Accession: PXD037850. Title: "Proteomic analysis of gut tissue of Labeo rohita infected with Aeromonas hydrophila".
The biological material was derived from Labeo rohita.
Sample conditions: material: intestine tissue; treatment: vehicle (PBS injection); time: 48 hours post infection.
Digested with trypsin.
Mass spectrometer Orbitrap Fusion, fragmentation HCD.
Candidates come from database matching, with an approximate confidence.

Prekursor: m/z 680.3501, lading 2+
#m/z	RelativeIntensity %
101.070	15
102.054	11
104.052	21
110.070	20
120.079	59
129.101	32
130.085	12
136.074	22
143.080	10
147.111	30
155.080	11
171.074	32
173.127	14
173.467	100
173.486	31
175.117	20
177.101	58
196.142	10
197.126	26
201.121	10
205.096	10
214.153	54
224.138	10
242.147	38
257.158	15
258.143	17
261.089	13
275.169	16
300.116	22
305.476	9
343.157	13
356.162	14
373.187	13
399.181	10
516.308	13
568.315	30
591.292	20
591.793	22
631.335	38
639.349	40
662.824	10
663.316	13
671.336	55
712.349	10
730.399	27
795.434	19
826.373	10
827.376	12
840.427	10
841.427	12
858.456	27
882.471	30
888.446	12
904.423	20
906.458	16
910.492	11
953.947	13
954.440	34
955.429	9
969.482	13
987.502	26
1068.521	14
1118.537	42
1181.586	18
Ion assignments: 101.070 a1, 102.054 imm(E), 104.052 imm(M), 129.101 y1-18, 130.085 y1-17, 147.111 y1, 214.153 a2, 224.138 b2-18, 242.147 b2, 257.158 y2-18, 258.143 y2-17, 261.089 internal-ME, 275.169 y2, 343.157 internal-QVD, 356.162 b3-17, 373.187 b3, 516.308 y4, 631.335 y5, 671.336 p-18^2, 730.399 y6, 826.373 b7-18, 841.427 y7-17, 858.456 y7, 969.482 y8-18, 987.502 y8, 1118.537 y9
Candidate peptides:
1) QLMEQVDQIQK (prob. 99%)
Modified residues: none | Formula: C57H98N16O20S | Error: -0.6 ppm | Cleavages seen: 8 of 10 | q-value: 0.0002 | Protein's organism: Labeo rohita | Observed mass: 1358.686 Da | Residues whose order the peaks leave open: Q1-L2, Q8-I9